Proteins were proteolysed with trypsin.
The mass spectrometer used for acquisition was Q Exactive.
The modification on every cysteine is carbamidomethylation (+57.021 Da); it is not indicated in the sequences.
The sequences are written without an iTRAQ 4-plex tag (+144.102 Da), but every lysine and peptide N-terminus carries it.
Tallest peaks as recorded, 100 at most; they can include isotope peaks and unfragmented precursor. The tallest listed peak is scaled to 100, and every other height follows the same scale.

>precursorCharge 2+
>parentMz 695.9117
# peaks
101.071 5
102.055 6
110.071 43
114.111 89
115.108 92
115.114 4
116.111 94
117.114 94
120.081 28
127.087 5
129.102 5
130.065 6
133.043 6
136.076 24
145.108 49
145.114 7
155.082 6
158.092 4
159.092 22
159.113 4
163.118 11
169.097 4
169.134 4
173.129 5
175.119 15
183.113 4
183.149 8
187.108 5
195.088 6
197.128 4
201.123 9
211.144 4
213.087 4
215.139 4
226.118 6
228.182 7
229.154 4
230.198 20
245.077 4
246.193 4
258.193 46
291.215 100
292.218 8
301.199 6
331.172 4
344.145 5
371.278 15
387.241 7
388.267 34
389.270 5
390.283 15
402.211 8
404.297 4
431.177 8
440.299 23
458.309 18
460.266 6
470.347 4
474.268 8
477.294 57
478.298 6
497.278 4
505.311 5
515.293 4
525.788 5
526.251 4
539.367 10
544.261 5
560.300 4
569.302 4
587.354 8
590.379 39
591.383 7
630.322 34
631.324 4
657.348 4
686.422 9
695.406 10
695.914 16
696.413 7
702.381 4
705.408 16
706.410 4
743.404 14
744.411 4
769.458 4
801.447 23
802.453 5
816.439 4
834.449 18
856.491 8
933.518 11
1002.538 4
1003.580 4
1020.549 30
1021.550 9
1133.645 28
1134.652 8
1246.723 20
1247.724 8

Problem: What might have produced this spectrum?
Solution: LISVEDLWK - confident

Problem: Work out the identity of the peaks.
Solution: y1 291.215 | tag reporter 116.111 | tag reporter 117.114 | tag reporter 115.108 | tag reporter 114.111 | y2 477.294 | whole tag 145.108 | b1 258.193 | y3 590.379 | y7 1020.549 | y8 1133.645 | b6 801.447 | b3-H2O 440.299 | imm W 159.092 | a1 230.198 | y5 834.449 | b3 458.309 | y4 705.408 | precursor++ 695.914 | b2 371.278 | y6 933.518 | b4-H2O 539.367 | b5 686.422 | y7 isotope 1021.550 | internal IS 201.123 | y1 isotope 292.218 | y8 isotope 1134.652 | internal SVED 431.177 | precursor++ isotope 696.413 | y3 isotope 591.383 | y2 isotope 478.298 | imm E 102.055 | y2-NH3 460.266 | internal SV 187.108 | b6 isotope 802.453 | internal IS-CO 173.129 | internal VED 344.145 | internal SV-CO 159.113 | internal IS-H2O 183.113 | tag reporter 115.114 | y5-H2O 816.439 | internal ED 245.077 | y4 isotope 706.410 | y7-H2O 1002.538 | internal SV-H2O 169.097

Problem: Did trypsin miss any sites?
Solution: There are none.

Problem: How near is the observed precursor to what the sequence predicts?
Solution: The m/z calculates to 695.9128, so the error is -1.6 ppm.